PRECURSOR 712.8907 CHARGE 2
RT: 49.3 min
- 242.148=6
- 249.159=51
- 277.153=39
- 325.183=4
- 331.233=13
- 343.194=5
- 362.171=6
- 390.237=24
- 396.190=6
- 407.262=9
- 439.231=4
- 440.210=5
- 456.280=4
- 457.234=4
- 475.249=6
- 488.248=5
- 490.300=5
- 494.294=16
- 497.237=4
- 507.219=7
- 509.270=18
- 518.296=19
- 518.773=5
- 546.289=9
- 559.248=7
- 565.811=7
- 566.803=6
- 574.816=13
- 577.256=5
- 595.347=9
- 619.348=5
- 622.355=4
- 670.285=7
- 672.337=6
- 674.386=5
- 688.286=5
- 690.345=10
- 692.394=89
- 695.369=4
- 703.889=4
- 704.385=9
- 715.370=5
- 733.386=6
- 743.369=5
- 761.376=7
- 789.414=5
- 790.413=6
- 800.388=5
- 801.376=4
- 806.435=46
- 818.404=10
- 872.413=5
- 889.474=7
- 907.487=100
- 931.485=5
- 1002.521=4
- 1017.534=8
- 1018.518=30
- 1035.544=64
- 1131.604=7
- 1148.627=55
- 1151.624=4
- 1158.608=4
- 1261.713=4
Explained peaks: 242.148 internal LQ; 249.159 a2; 277.153 b2; 325.183 internal LQT-H2O; 331.233 y3; 343.194 internal LQT; 362.171 internal PTY; 390.237 b3; 456.280 internal LLQT; 490.300 a4; 494.294 y4; 509.270 y9-H2O++; 518.296 b4; 546.289 internal PTYLA; 565.811 y10-H2O++; 574.816 y10++; 595.347 y5; 619.348 b5; 622.355 y11-H2O++; 674.386 y6-H2O; 692.394 y6; 703.889 prec-H2O++; 715.370 b6-H2O; 733.386 b6; 789.414 y7-NH3; 806.435 y7; 889.474 y8-H2O; 907.487 y8; 931.485 b8; 1017.534 y9-H2O; 1018.518 y9-NH3; 1035.544 y9; 1131.604 y10-NH3; 1148.627 y10; 1261.713 y11
Peptide: YLLQTNPTYLAK
Conf.: 99%
Molecular formula: C67H105N15O19; Theoretical neutral mass: 1423.7711 Da; Precursor error: -3.0 ppm; Cleavages seen: 9 of 11; Species: Homo sapiens; Termini: one end was not made by the enzyme

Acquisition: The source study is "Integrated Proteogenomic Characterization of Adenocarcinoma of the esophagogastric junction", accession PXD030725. The sample was taken from Homo sapiens. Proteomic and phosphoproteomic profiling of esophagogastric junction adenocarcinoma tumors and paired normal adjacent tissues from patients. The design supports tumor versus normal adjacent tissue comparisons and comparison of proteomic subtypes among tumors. Tissue ground under liquid nitrogen, lysed, TCA precipitated, trypsin digested; phosphopeptides enriched by IMAC; nanoElute reversed-phase gradient, timsTOF Pro in PASEF mode. Sample details: material: esophagogastric junction tissue. The proteins had been digested by trypsin.